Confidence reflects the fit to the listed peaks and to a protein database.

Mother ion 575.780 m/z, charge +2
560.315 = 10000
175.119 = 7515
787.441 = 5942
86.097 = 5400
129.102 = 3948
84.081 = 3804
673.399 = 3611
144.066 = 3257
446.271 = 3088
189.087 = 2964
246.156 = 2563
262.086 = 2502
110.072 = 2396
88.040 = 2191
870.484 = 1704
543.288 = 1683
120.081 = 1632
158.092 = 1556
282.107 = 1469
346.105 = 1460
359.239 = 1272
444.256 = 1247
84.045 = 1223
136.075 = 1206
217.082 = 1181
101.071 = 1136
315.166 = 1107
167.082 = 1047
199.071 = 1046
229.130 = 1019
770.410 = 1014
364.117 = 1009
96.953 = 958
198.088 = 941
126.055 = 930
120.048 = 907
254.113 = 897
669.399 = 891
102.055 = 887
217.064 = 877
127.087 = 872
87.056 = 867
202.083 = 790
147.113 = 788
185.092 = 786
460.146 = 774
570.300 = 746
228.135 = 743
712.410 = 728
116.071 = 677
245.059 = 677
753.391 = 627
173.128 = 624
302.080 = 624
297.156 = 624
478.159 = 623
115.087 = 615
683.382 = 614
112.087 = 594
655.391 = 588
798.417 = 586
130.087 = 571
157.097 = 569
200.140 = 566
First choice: DTM(+15.99)NINSLAR
Reliability: 0.99
Modifications: oxidation on M3 | Calculated mass: 1149.5448 Da | Explained intensity: 62% | Cleavages seen: 8 of 9 | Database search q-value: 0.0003 | Order not shown by the fragments: D1-T2
Labelled peaks:
560.315 = 10000 y5
175.119 = 7515 y1
787.441 = 5942 y7
86.097 = 5400 immonium L/I
129.102 = 3948 ?
84.081 = 3804 ?
673.399 = 3611 y6
144.066 = 3257 ?
446.271 = 3088 y4
189.087 = 2964 a2
246.156 = 2563 y2
262.086 = 2502 internal M(+15.99)N
110.072 = 2396 ?
88.040 = 2191 a1
870.484 = 1704 y8-CH4SO
543.288 = 1683 y5-NH3
120.081 = 1632 ?
158.092 = 1556 y1-NH3
282.107 = 1469 ?
346.105 = 1460 b3-H2O
359.239 = 1272 y3
444.256 = 1247 ?
84.045 = 1223 ?
136.075 = 1206 ?
217.082 = 1181 b2
101.071 = 1136 ?
315.166 = 1107 internal INS
167.082 = 1047 ?
199.071 = 1046 b2-H2O
229.130 = 1019 y2-NH3
770.410 = 1014 y7-NH3
364.117 = 1009 b3
96.953 = 958 ?
198.088 = 941 ?
126.055 = 930 ?
120.048 = 907 ?
254.113 = 897 ?
669.399 = 891 ?
102.055 = 887 ?
217.064 = 877 ?
127.087 = 872 ?
87.056 = 867 immonium N
202.083 = 790 internal NS
147.113 = 788 ?
185.092 = 786 ?
460.146 = 774 b4-H2O
570.300 = 746 ?
228.135 = 743 internal NI
712.410 = 728 ?
116.071 = 677 ?
245.059 = 677 ?
753.391 = 627 ?
173.128 = 624 ?
302.080 = 624 ?
297.156 = 624 internal INS-H2O
478.159 = 623 b4
115.087 = 615 ?
683.382 = 614 ?
112.087 = 594 immonium R-NH3
655.391 = 588 y6-H2O
798.417 = 586 ?
130.087 = 571 ?
157.097 = 569 ?
200.140 = 566 internal NI-CO

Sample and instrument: The digesting enzyme was trypsin. The experiment used HCD for fragmentation.